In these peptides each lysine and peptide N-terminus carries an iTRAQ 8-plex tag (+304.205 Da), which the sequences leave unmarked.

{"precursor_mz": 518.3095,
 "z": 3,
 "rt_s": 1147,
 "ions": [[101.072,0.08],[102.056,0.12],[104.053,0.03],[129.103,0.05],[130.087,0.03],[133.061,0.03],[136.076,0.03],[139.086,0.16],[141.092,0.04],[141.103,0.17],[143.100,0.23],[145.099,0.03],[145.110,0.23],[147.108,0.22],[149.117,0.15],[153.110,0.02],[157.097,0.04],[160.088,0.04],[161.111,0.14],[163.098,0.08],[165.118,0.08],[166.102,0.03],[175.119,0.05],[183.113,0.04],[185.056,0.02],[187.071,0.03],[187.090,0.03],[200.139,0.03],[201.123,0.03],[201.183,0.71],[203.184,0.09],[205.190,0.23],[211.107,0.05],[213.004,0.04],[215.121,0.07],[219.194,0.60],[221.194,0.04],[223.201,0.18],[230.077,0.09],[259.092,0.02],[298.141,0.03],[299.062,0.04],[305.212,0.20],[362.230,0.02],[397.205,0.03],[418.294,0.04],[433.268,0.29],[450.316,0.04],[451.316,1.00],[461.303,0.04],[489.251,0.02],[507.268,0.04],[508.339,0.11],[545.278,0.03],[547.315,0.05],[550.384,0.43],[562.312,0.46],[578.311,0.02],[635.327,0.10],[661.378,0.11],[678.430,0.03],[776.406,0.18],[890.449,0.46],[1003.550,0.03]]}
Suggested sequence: QEVDNLVK
Assignment confidence: 0.99
Monoisotopic mass: 1551.9082 Da
Mass error: -1.0 ppm
Intensity explained: 41%
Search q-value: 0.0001
From protein: Dihydropyrimidinase like 3 (A0A3Q1GHY4)
Location: 150-157
Precursor neutral mass: 1551.907 Da
Assignments: y1 (451.316); y2 (550.384); b1 (433.268); b2 (562.312); b3 (661.378); b4 (776.406); b5 (890.449); immonium Q (101.072); immonium E (102.056); tag ion (305.212)

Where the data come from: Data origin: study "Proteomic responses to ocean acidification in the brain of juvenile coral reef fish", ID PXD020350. The sample material stems from Acanthochromis polyacanthus. Conditions of this sample: material: whole brain; time: juvenile, 5 weeks old; extract: protein, tryptic peptides, SCX fractionated; mixed channels: control and elevated CO2 (short-term, long-term, inter-generational) for sensitive and tolerant parental phenotypes. Proteolytic enzyme: trypsin. Recorded on Q Exactive HF.